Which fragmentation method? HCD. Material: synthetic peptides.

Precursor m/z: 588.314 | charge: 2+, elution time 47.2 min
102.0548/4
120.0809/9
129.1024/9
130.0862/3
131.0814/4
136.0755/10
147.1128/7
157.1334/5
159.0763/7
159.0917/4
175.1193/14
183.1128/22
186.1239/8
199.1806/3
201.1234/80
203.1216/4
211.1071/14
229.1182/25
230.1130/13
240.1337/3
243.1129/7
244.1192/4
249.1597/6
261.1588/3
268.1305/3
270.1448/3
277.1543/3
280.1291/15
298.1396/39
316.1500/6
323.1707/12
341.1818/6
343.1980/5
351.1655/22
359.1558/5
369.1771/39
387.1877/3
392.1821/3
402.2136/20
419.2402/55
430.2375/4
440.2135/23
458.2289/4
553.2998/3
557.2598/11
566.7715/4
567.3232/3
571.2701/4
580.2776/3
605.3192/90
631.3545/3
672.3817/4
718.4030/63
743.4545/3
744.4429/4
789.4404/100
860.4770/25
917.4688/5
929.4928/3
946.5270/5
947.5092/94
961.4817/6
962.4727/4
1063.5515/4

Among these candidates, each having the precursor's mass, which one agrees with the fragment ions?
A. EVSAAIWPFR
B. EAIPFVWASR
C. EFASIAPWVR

It's A: EVSAAIWPFR. Matched b and y ions: 11 for A, 1 for B and 1 for C.

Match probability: 99%
Identified fragments: a1 = 102.0548, imm(F) = 120.0809, SA-28 internal = 131.0814, SA internal = 159.0763, imm(W) = 159.0917, y1 = 175.1193, a2 = 201.1234, b2-18 = 211.1071, b2 = 229.1182, SAA internal = 230.1130, b3-18 = 298.1396, b3 = 316.1500, SAAI internal = 343.1980, b4-18 = 369.1771, b4 = 387.1877, y3-17 = 402.2136, y3 = 419.2402, b5-18 = 440.2135, b5 = 458.2289, b6-18 = 553.2998, y4 = 605.3192, y5 = 718.4030, y6 = 789.4404, y7 = 860.4770, y8-18 = 929.4928, y8 = 947.5092